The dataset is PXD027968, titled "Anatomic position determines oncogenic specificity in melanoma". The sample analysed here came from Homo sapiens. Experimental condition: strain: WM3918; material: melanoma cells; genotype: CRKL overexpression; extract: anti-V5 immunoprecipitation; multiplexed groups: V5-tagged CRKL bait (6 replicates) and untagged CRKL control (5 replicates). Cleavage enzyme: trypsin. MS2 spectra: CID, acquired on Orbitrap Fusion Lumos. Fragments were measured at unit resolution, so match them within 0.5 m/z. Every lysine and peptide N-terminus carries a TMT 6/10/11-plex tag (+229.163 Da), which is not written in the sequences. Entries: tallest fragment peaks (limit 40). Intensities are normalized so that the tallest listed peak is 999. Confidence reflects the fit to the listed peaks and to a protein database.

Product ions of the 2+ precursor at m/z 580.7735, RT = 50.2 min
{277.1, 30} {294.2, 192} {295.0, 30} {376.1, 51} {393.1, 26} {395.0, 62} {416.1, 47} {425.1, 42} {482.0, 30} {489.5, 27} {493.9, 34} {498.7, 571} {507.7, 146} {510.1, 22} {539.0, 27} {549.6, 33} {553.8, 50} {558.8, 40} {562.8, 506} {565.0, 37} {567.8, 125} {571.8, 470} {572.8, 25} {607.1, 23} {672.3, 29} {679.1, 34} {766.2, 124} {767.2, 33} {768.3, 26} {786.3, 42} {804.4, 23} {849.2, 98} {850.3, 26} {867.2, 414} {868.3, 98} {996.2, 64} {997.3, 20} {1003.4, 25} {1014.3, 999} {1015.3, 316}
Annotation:
- y2, 294.2
- y3, 395.0
- b1, 393.1
- b3, 565.0
- b5, 679.1
- b6, 766.2
- b7, 867.2
- b8, 1014.3
- b7-18, 849.2
- b8-18, 996.2
- precursor-18(2+), 571.8
- b6 13C, 767.2
- b7 13C, 868.3
- b8 13C, 1015.3
Best candidate: YGDGGSTFQ, probability 0.99
Mods: only the fixed ones | Elemental formula: C48[13C]4H74N11[15N]O18 | Calculated mass: 1159.5349 Da | Mass error: -2.1 ppm | Bond coverage: 6 of 8 | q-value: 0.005 | Taxon: Homo sapiens | Cleavage: one end was not made by the enzyme | Residues whose order the peaks leave open: G2-D3